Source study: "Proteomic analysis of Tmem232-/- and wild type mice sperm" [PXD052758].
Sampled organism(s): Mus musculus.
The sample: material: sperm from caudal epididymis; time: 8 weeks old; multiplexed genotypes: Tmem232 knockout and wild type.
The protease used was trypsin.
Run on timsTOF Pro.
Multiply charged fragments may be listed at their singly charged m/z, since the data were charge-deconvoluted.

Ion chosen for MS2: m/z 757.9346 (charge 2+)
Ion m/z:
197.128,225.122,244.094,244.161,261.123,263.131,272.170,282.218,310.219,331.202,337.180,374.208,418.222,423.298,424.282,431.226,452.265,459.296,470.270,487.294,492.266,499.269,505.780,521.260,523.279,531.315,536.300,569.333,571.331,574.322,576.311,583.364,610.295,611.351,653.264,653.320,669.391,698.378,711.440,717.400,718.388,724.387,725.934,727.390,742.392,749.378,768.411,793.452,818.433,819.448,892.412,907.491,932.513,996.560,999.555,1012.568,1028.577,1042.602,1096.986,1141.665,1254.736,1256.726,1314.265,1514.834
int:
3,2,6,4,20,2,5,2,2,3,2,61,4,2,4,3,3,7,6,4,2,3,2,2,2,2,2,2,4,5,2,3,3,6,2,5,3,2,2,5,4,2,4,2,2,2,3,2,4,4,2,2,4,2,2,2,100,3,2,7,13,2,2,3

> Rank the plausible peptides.
LM[Oxidation]LLPLTWLSSPK, probability 99%

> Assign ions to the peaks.
* 197.128 = b(2)-CH4SO
* 244.161 = y(2)
* 261.123 = b(2)
* 331.202 = y(3)
* 374.208 = b(3)
* 418.222 = y(4)
* 423.298 = b(4)-CH4SO
* 459.296 = a(4)
* 487.294 = b(4)
* 505.780 = y(9)-H2O++
* 531.315 = y(5)
* 571.331 = y(10)++
* 611.351 = internal PLTWL
* 717.400 = y(6)
* 725.934 = p-CH4SO++
* 818.433 = y(7)
* 1028.577 = y(9)
* 1141.665 = y(10)
* 1254.736 = y(11)

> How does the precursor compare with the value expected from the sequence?
Since the calculated m/z is 757.9362, the error works out to -2.1 ppm.

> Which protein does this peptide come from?
NADH-ubiquinone oxidoreductase chain 4 (Mtnd4, P03911), residues 9 to 21; the same sequence is also encoded elsewhere (other genes: 2).

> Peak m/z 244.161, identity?
The m/z 244.161 peak is y(2), meaning the last 2 residues (PK), charge 1+.

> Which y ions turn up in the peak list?
y2, y3, y4, y5, y6, y7, y9, y10 and y11.